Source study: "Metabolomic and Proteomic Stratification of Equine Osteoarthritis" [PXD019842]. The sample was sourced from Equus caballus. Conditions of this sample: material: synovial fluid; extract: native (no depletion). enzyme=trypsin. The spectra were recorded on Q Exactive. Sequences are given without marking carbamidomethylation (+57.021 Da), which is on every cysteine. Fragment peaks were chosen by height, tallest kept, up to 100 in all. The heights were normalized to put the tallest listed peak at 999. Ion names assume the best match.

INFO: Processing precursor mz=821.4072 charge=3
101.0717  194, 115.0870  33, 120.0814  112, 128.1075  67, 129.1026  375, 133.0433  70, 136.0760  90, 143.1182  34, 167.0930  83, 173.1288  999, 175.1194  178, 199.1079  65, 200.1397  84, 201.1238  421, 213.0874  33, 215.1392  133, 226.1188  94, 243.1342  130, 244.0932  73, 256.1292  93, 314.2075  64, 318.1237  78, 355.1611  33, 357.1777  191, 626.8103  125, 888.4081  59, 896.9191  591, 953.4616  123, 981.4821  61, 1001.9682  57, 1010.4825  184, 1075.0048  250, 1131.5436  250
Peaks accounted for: 101.0717 (Q immonium) | 133.0433 (C(cam) immonium) | 136.0760 (Y immonium) | 173.1288 (a2+) | 175.1194 (y1+) | 201.1238 (b2+) | 215.1392 (LE-CO internal) | 226.1188 (PQ internal) | 243.1342 (LE internal) | 244.0932 (EN internal) | 314.2075 (b3+) | 318.1237 (y2-NH3+) | 355.1611 (PQE internal) | 357.1777 (LEN internal) | 626.8103 (y9++) | 888.4081 (y14-NH3++) | 896.9191 (y14++) | 953.4616 (y15++) | 981.4821 (y7+) | 1001.9682 (y16-NH3++) | 1010.4825 (y16++) | 1075.0048 (y17++) | 1131.5436 (y18++)
Matches: {"TVLENLPQEADRDEYQLLCR": "90%"}
Molecular formula: C104H168N30O37S; Calculated mass: 2461.1907 Da; Error: +3.7 ppm; Intensity explained: 82%; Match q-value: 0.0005; Order taken from the database: T1-V2, P7-D11, R12-D13, E14-C19